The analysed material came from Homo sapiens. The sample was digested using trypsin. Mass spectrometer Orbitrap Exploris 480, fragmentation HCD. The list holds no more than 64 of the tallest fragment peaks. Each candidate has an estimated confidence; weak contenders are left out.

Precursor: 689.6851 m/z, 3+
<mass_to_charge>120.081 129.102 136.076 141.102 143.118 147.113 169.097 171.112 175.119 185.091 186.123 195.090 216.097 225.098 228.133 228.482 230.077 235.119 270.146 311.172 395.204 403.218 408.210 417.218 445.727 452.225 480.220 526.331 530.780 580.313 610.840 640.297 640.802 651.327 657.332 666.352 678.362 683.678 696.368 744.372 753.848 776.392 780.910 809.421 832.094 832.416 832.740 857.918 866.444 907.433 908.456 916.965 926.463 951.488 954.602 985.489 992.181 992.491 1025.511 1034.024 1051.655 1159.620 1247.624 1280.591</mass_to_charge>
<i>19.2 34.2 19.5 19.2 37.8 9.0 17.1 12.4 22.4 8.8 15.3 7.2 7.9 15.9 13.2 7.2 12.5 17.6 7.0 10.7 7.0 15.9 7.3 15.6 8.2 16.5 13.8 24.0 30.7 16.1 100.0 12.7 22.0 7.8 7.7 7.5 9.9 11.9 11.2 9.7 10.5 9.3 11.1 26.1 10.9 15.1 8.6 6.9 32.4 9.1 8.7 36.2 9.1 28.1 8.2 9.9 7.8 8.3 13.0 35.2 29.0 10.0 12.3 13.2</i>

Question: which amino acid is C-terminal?
Residue: arginine (R).

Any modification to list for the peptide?
Modifications to report: none.

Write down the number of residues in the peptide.
Peptide length = 19 residues.

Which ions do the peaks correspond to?
610.840 (y11++) | 916.965 (y17++) | 1034.024 (precursor++) | 866.444 (y16++) | 951.488 (y9+) | 809.421 (y15++) | 175.119 (y1+) | 120.081 (F immonium) | 235.119 (b2+) | 683.678 (precursor-H2O+++) | 780.910 (y14++) | 985.489 (y18++) | 908.456 (y17-NH3++) | 657.332 (y18+++) | 666.352 (y6+)

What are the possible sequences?
- PHTNGPQDLRPSTSGVTFR [0.99]